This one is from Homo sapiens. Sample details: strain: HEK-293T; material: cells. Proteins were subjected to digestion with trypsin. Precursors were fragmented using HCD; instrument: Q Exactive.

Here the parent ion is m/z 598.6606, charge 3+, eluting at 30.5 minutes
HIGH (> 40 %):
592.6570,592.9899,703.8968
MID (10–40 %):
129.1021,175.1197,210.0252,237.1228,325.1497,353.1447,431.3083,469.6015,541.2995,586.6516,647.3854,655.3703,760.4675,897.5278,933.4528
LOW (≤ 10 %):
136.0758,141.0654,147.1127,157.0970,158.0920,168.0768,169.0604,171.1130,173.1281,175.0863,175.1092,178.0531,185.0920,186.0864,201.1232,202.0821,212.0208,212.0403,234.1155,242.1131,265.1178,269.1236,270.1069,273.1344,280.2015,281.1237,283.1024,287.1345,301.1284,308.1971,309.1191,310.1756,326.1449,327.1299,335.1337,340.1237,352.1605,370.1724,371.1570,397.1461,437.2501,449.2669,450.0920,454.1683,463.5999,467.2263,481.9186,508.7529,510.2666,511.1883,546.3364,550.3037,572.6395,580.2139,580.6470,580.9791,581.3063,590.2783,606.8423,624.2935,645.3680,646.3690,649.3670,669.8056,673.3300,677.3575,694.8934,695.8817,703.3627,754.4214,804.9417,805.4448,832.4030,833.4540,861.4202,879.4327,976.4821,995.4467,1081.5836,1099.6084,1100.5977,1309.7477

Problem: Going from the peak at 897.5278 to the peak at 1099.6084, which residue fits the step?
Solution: The observed gap, 202.0806, agrees with the residue mass of tryptophan (W) with oxidation, 202.0742.

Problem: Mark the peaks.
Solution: {"y1": 175.1197, "y3": 431.3083, "y4": 546.3364, "y5": 647.3854, "y6": 760.4675, "y7": 897.5278, "y7^2+": 449.2669, "y8": 1099.6084, "y8^2+": 550.3037, "y9^2+": 606.8423, "y10": 1309.7477, "y10^2+": 655.3703, "y11^2+": 703.8968, "y12^2+": 754.4214, "y13^2+": 804.9417, "y14^2+": 833.4540, "b2": 186.0864, "b3": 287.1345, "y8-H2O": 1081.5836, "y8-H2O^2+": 541.2995, "y10-H2O^2+": 646.3690, "y11-H2O^2+": 694.8934, "b2-H2O": 168.0768, "b2-NH3": 169.0604, "b3-H2O": 269.1236, "b3-NH3": 270.1069, "b4-H2O": 370.1724, "b4-NH3": 371.1570, "b5-H2O": 467.2263, "b7-H2O": 677.3575, "b8-H2O": 879.4327, "b9-H2O^2+": 508.7529, "b12-H2O^2+": 673.3300, "a2": 158.0920, "precursor-H2O^3+": 592.6570, "precursor-NH3^3+": 592.9899, "PPI internal": 308.1971, "PPIW(+15.99) internal": 510.2666, "y13^2+ iso1": 805.4448}

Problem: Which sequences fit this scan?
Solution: QGTTPPIW(+15.99)HLTDKKR
Est. probability: 90%